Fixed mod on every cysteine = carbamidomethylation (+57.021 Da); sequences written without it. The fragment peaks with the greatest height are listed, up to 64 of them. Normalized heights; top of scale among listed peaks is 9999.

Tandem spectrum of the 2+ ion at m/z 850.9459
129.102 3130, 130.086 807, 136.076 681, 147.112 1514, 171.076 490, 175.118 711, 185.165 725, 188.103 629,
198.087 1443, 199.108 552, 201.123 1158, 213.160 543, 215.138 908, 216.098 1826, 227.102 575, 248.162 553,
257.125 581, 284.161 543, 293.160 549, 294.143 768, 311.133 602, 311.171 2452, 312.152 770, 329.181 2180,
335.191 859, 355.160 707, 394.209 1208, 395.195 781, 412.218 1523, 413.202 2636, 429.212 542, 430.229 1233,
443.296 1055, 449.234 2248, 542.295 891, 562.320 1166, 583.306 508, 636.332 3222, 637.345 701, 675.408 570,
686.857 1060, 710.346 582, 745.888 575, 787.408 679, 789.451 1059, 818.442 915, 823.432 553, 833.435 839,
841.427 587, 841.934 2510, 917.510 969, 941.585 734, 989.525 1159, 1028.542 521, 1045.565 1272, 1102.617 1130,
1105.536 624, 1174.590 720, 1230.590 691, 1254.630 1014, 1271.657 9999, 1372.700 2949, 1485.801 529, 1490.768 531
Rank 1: QSITPEQQNLINSTK
Probability correct: 99%
Other candidates: nothing close
Mass error: +1.9 ppm
Share of listed intensity explained: 74%
Bond coverage: 13 of 14
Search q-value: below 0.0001
Source protein: HMG box domain-containing protein (100114857, A0A7M7G3S8)
Location: 115-129
Residues whose order the peaks leave open: Q1-S2
Fragment assignments:
129.102 3130 y1-H2O, 130.086 807 y1-NH3, 136.076 681 none, 147.112 1514 y1, 171.076 490 none, 175.118 711 none, 185.165 725 none, 188.103 629 a2,
198.087 1443 b2-H2O, 199.108 552 int. TP, 201.123 1158 int. SI, 213.160 543 none, 215.138 908 int. IT, 216.098 1826 b2, 227.102 575 int. PE, 248.162 553 y2,
257.125 581 int. QQ, 284.161 543 none, 293.160 549 none, 294.143 768 none, 311.133 602 none, 311.171 2452 b3-H2O, 312.152 770 b3-NH3, 329.181 2180 b3,
335.191 859 y3, 355.160 707 int. PEQ, 394.209 1208 none, 395.195 781 none, 412.218 1523 b4-H2O, 413.202 2636 b4-NH3, 429.212 542 none, 430.229 1233 b4,
443.296 1055 none, 449.234 2248 y4, 542.295 891 none, 562.320 1166 y5, 583.306 508 none, 636.332 3222 y11^2, 637.345 701 none, 675.408 570 y6,
686.857 1060 y12^2, 710.346 582 int. PEQQNL, 745.888 575 none, 787.408 679 none, 789.451 1059 y7, 818.442 915 none, 823.432 553 none, 833.435 839 none,
841.427 587 none, 841.934 2510 precursor-H2O^2, 917.510 969 y8, 941.585 734 none, 989.525 1159 none, 1028.542 521 y9-NH3, 1045.565 1272 y9, 1102.617 1130 none,
1105.536 624 none, 1174.590 720 y10, 1230.590 691 none, 1254.630 1014 y11-NH3, 1271.657 9999 y11, 1372.700 2949 y12, 1485.801 529 y13, 1490.768 531 none

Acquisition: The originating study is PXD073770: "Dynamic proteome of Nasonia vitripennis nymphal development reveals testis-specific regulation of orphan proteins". The specimen is from Nasonia vitripennis. The proteins underwent trypsin digestion. Spectra were acquired on Q Exactive HF.